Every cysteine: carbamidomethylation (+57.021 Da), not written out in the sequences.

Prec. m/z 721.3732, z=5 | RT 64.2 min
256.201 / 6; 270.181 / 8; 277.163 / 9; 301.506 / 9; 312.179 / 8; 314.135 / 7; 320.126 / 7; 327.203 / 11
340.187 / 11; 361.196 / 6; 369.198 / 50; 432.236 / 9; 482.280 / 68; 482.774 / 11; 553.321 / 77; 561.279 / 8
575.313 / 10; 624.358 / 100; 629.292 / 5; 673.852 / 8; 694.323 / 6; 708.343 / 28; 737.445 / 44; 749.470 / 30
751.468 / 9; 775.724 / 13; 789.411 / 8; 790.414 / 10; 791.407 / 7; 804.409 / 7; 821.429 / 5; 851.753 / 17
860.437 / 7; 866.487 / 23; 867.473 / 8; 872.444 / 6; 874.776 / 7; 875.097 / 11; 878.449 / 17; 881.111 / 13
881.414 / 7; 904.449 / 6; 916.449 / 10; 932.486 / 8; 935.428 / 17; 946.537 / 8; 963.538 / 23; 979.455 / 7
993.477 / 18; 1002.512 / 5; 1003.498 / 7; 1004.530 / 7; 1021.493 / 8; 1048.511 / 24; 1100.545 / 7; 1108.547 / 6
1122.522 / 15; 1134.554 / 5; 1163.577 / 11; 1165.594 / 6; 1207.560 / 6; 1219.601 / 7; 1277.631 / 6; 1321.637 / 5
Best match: SGPIADHDAALKAVADELAHDGLGLDSPELAAIGHR
Match confidence: probable, 90%
Could also be: none
Modified residues: none; Theoretical neutral mass: 3601.8125 Da; Matched intensity: 55%; Bonds covered: 15 of 35; Taxon: Streptomyces peucetius; Precursor neutral mass: 3601.830 Da
Assignments:
277.163 → y5++
312.179 → y2
314.135 → int SPE
340.187 → int PEL
369.198 → y3
482.280 → y4
553.321 → y5
624.358 → y6
673.852 → b14++
737.445 → y7
775.724 → b24+++
851.753 → b26+++
866.487 → y8
935.428 → b10
963.538 → y9
1048.511 → b11
1134.554 → b23++
1165.594 → y11
1219.601 → b25++

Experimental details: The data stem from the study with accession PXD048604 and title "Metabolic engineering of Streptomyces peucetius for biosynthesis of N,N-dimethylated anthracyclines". The sample was sourced from Streptomyces peucetius subsp. caesius. Enzyme used for proteolysis: trypsin. Spectra were recorded on Q Exactive HF using HCD fragmentation.